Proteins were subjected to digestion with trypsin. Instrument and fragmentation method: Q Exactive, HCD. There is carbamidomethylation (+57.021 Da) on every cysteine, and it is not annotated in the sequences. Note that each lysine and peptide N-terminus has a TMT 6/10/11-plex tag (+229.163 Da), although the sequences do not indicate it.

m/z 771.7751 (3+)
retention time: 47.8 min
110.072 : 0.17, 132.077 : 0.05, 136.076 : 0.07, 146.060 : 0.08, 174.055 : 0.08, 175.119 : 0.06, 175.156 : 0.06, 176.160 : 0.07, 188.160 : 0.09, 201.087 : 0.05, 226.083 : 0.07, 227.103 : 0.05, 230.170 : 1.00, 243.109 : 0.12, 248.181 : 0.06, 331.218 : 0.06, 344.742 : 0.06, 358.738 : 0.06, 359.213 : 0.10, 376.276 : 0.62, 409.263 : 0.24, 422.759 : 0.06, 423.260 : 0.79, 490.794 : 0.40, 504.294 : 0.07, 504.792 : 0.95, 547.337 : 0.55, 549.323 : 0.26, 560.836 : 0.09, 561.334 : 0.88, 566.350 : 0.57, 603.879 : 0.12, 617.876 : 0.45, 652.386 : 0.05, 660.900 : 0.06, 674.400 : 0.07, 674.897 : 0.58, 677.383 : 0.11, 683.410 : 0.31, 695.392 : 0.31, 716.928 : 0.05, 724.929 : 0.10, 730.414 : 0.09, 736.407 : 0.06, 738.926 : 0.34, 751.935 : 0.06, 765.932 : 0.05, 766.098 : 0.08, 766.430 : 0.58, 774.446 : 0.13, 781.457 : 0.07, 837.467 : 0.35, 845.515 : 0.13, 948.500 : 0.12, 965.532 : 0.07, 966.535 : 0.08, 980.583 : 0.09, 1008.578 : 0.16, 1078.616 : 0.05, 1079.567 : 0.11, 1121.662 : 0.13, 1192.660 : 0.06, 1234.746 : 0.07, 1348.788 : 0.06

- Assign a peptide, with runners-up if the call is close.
  EKEYLLNQAAEW[Trp->Kynurenin]K
Probability: 90%

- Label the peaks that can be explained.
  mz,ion
376.276,y1
566.350,y2
695.392,y3
766.430,y4
837.467,y5
965.532,y6
1079.567,y7
1192.660,y8
359.213,b1
358.738,b2^2
845.515,b3
423.260,b3^2
1008.578,b4
504.792,b4^2
1121.662,b5
561.334,b5^2
1234.746,b6
617.876,b6^2
1348.788,b7
674.897,b7^2
738.926,b8^2
774.446,b9^2
549.323,y2-NH3
677.383,y3-H2O
948.500,y6-NH3
730.414,b8-NH3^2
765.932,b9-NH3^2
331.218,a1
980.583,a4
766.098,precursor-NH3^3
201.087,int AE
243.109,int NQ
136.076,Imm-Y
230.170,intact tag
966.535,y6+i

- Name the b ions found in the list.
  b1, b2, b3, b4, b5, b6, b7, b8 and b9.